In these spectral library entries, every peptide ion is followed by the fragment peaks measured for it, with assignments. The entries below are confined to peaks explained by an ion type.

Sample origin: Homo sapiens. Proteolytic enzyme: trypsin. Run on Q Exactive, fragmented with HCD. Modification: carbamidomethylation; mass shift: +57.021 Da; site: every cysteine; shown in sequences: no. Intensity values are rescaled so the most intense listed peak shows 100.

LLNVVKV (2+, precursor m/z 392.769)
118.087 2 y1
199.180 100 a2
227.175 19 b2
228.170 28 y2-H2O
229.154 8 y2-NH3
246.181 45 y2
313.187 26 internal-NVV
327.203 12 internal-LNV
341.217 6 b3
345.250 17 y3
441.285 2 internal-NVVK
444.318 3 y4
541.334 3 y5-NH3
558.358 14 y5
671.448 5 y6
Confidence: very high, 99%

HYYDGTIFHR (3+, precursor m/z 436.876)
110.072 79 imm H
112.087 3 imm R-NH3
120.081 49 imm F
136.076 45 imm Y
156.593 6 y2^2+
157.108 3 y1-H2O
158.093 16 y1-NH3
175.119 100 y1
187.144 7 internal-TI-CO
197.129 8 internal-TI-H2O
215.138 4 internal-TI
230.127 11 y3^2+
273.134 23 a2
285.134 19 internal-FH
294.167 4 y2-H2O
295.150 4 y2-NH3
301.129 33 b2
312.177 34 y2
442.220 3 y3-NH3
446.183 17 b3-H2O
459.247 64 y3
464.193 7 b3
572.330 20 y4
579.220 8 b4
636.239 4 b5
719.280 7 b6-H2O
Confidence: very high, 99%

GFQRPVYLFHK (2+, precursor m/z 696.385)
110.072 100 imm H
120.081 37 imm F
129.103 34 y1-H2O
130.086 15 y1-NH3
136.076 21 imm Y
147.113 16 y1
169.134 6 internal-PV-CO
177.102 9 a2
197.129 5 internal-PV
205.098 4 b2
257.140 5 internal-FH-CO
266.161 28 y2-H2O
284.172 18 y2
285.135 20 internal-FH
360.193 7 internal-PVY
431.241 5 y3
481.266 6 b8^2+
489.256 16 b4
623.330 4 b10^2+
657.386 4 a6
685.380 4 b6
687.374 4 precursor-H2O^2+
820.446 8 a7
848.441 14 b7
903.509 4 y7
933.530 22 a8
961.525 21 b8
1080.599 57 a9
1108.595 47 b9
Confidence: very high, 99%